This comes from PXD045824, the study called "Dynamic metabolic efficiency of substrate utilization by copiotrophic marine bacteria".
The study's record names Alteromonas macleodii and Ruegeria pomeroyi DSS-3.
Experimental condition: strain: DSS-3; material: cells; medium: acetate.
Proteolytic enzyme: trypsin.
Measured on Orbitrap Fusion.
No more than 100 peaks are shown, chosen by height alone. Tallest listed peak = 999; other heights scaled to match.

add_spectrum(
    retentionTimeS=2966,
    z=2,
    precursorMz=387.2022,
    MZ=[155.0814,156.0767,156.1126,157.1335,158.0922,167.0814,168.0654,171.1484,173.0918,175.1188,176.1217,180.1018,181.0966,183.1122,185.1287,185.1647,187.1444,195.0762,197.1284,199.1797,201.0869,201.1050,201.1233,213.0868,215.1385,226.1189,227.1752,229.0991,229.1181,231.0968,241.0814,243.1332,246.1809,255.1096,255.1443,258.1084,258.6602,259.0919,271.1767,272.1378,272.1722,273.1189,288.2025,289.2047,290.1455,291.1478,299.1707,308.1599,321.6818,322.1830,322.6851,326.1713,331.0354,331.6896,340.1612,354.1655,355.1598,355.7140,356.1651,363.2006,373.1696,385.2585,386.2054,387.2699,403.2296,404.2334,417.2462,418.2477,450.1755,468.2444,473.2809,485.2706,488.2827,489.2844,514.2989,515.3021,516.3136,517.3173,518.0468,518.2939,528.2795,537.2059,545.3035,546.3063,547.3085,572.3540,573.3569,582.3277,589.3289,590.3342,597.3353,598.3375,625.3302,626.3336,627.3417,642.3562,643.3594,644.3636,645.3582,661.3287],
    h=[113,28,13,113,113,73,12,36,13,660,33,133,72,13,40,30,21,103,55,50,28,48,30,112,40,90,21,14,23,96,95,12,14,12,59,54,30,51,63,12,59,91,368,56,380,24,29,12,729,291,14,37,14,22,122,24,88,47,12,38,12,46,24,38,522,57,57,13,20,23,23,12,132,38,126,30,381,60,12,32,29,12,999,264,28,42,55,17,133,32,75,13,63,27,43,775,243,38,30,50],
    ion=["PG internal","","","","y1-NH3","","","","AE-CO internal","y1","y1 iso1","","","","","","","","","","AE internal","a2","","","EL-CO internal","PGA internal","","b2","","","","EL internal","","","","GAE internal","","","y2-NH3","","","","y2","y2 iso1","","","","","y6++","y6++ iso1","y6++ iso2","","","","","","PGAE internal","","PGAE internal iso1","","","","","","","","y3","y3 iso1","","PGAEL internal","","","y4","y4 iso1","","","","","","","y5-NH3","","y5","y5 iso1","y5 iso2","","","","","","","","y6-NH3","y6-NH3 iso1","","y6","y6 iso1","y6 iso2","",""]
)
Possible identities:
1. MPGAELR	confident
Elemental formula: C32H56N10O10S
Theoretical neutral mass: 772.3902 Da
Error: -0.4 ppm
Intensity explained: 57%
Residues whose order the peaks leave open: none